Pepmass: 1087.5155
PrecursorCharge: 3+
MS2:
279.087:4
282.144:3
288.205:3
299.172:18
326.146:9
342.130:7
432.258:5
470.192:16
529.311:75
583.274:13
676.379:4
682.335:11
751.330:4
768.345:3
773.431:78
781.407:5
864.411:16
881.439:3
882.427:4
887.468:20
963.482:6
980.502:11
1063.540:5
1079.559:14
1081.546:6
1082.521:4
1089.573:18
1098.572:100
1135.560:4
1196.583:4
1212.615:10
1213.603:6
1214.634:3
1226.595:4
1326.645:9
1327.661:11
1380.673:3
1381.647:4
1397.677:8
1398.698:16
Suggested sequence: QGIPDEQIVVM[Oxidation]MYDDIANNPNNPFPGSIR (confidence 65%); or QGIPDEQIVVMM[Oxidation]YDDIANNPNNPFPGSIR (confidence 35%)
The fragments leave the site open.
Observed mass: 3259.525 Da
Marked peaks under the best match: 282.144 is b3-NH3 | 288.205 is y2 | 299.172 is b3 | 326.146 is int(NNP) | 342.130 is int(PDE) | 432.258 is y4 | 470.192 is int(PDEQ) | 529.311 is y5 | 583.274 is int(PDEQI) | 676.379 is y6 | 751.330 is b7-NH3 | 768.345 is b7 | 773.431 is y7 | 864.411 is b8-NH3 | 881.439 is b8 | 887.468 is y8 | 963.482 is b9-NH3 | 980.502 is b9 | 1079.559 is b10 | 1081.546 is y10-NH3 | 1098.572 is y10 | 1212.615 is y11 | 1226.595 is b11 | 1326.645 is y12 | 1380.673 is y13-NH3 | 1397.677 is y13

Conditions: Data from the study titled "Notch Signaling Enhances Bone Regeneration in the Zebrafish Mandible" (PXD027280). The analysed material came from Danio rerio. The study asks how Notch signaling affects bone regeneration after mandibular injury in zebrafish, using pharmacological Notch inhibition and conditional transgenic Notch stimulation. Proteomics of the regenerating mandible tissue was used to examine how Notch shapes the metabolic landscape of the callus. Recorded for this sample: material: regenerating mandible tissue. Protein digestion was performed with trypsin. MS/MS acquired on Q Exactive HF. Where isotope peaks gave a fragment's charge, it was converted to its singly charged m/z.